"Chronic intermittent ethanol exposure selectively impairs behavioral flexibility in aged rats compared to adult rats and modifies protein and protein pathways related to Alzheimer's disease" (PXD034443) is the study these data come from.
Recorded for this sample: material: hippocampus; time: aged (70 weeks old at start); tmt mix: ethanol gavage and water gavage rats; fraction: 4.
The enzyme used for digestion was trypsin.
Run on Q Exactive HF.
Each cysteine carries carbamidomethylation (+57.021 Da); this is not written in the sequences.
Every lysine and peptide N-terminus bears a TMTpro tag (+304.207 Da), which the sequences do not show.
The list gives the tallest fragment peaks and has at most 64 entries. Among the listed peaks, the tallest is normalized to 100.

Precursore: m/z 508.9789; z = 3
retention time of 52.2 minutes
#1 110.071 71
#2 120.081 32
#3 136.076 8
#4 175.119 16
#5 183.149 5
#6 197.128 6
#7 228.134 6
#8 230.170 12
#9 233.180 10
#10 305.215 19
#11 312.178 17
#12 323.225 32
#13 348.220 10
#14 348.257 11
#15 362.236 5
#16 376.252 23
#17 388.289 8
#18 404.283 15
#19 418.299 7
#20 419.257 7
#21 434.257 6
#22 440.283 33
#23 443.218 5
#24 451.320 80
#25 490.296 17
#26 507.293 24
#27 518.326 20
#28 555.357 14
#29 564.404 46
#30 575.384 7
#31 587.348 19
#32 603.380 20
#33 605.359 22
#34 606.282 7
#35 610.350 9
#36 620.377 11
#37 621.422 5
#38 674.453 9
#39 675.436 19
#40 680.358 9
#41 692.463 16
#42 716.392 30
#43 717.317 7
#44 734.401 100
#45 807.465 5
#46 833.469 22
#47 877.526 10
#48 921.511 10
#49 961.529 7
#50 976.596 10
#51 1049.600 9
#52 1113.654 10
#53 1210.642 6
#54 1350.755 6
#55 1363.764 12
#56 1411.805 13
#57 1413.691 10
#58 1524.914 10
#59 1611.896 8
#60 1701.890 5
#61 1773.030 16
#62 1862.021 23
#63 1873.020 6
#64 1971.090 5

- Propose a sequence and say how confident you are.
  VNSEVQLK (0.99)

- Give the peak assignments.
  305.215: whole tag, 404.283: b1, 451.320: y1, 518.326: b2, 564.404: y2, 587.348: b3-H2O, 605.359: b3, 674.453: y3-H2O, 675.436: y3-NH3, 692.463: y3, 716.392: b4-H2O, 734.401: b4, 833.469: b5, 961.529: b6

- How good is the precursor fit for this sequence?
  The deviation from the calculated m/z of 508.9796 is -1.3 ppm.